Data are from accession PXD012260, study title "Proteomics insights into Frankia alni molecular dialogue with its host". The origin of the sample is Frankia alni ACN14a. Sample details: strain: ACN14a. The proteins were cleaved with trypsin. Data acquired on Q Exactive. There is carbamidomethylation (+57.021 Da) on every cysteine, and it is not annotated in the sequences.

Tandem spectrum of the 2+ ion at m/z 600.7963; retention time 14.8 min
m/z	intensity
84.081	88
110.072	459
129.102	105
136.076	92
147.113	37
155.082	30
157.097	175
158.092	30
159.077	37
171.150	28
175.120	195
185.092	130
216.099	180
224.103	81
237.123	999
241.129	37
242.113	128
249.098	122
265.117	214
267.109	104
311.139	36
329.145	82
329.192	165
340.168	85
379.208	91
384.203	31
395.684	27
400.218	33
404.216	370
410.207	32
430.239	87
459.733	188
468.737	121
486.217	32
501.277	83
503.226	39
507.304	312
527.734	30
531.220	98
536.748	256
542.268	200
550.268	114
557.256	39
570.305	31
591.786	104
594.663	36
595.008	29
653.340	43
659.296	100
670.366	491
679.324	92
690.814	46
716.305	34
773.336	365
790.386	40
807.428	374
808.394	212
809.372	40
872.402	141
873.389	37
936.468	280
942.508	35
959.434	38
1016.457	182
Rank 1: TYEHYGFRK (almost certain, 99%)
Modified residues: none; Elemental formula: C56H77N15O15; Precursor mass error: +4.7 ppm; Matched intensity: 56%; Backbone bonds with an ion: 6 of 8; Source protein: Glucose-1-phosphate cytidylyltransferase (CDP-glucose pyrophosphorylase) (FRAAL6241, Q0RCG1); Position in protein: 56-64; Protein's organism: Frankia alni; Measured neutral mass: 1199.578 Da
Annotation: Imm-K-NH3 at 84.081; Imm-H at 110.072; y1-H2O at 129.102; Imm-Y at 136.076; y1 at 147.113; a2 at 237.123; int. EH-H2O at 249.098; b2 at 265.117; int. EH at 267.109; y6++ at 404.216; y7-H2O++ at 459.733; y7++ at 468.737; a4 at 503.226; y4 at 507.304; b8++ at 527.734; b4 at 531.220; y8++ at 550.268; p-H2O++ at 591.786; y5-NH3 at 653.340; y5 at 670.366; y6 at 807.428; y7 at 936.468
Likely interfering peptide: SPGSVGGCATPGR (2+, m/z 601.78): y1 at 175.120; b2 at 185.092; b3 at 242.113; b4 at 329.145; y3 at 329.192; y4 at 430.239; y5 at 501.277